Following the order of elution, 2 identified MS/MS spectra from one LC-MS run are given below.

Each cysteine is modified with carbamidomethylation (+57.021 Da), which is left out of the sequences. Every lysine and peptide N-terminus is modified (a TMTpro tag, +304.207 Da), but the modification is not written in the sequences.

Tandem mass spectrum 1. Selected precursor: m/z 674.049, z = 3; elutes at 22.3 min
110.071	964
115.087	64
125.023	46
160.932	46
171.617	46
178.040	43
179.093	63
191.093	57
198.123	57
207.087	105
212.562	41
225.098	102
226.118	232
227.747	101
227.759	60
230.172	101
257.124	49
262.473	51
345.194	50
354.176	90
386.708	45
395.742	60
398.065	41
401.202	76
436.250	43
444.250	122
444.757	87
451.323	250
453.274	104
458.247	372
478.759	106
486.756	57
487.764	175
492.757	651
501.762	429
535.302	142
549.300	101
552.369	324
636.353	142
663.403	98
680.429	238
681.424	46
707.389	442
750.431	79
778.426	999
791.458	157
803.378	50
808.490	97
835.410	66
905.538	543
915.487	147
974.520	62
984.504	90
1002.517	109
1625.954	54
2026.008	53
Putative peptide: TETAAHSLPQQTK 99%
PTMs: only the fixed ones; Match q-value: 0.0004; Source protein: Centrosomal protein of 55 kDa (CEP55, Q53EZ4); Order taken from the database: T1-E2
Fragment assignments:
* 110.071 = imm. H
* 198.123 = int(PQ-28)
* 207.087 = int(HS-18)
* 225.098 = int(HS)
* 226.118 = int(PQ)
* 257.124 = int(QQ)
* 354.176 = int(PQQ)
* 395.742 = y4-18(2+)
* 444.757 = y5-17(2+)
* 451.323 = y1
* 453.274 = y5(2+)
* 458.247 = b6(2+)
* 492.757 = b7-18(2+)
* 501.762 = b7(2+)
* 535.302 = b2
* 549.300 = b8-18(2+)
* 552.369 = y2
* 636.353 = b3
* 663.403 = y3-17
* 680.429 = y3
* 707.389 = b4
* 750.431 = a5
* 778.426 = b5
* 791.458 = y4-17
* 808.490 = y4
* 905.538 = y5
* 915.487 = b6
* 974.520 = a7
* 984.504 = b7-18
* 1002.517 = b7

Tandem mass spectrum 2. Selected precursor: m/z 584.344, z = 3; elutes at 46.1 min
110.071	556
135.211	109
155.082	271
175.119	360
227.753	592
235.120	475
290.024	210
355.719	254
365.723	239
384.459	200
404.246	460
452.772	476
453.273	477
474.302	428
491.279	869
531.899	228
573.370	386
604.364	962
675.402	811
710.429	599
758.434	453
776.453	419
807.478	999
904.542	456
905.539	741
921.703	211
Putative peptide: ADLATAPPHVTVVR 99%
PTMs: only the fixed ones; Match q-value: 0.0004; Source protein: Leucine-rich repeat-containing protein 47 (LRRC47, Q8N1G4); Order taken from the database: A1-D2, T11-V13
Fragment assignments:
* 110.071 = imm. H
* 175.119 = y1
* 235.120 = int(PH)
* 355.719 = y6(2+)
* 404.246 = y7(2+)
* 452.772 = y8(2+)
* 453.273 = y8(2+) M+1
* 474.302 = y4
* 491.279 = b2
* 573.370 = y5
* 604.364 = b3
* 675.402 = b4
* 710.429 = y6
* 758.434 = b5-18
* 776.453 = b5
* 807.478 = y7
* 904.542 = y8

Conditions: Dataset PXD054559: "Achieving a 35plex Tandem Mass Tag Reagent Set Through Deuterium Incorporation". Organism: Homo sapiens. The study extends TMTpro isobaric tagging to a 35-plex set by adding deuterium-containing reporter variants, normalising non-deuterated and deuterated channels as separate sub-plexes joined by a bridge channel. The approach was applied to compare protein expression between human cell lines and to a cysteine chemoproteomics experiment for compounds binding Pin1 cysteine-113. Experimental condition: material: cells. The digest was prepared with trypsin. The method of fragmentation was HCD.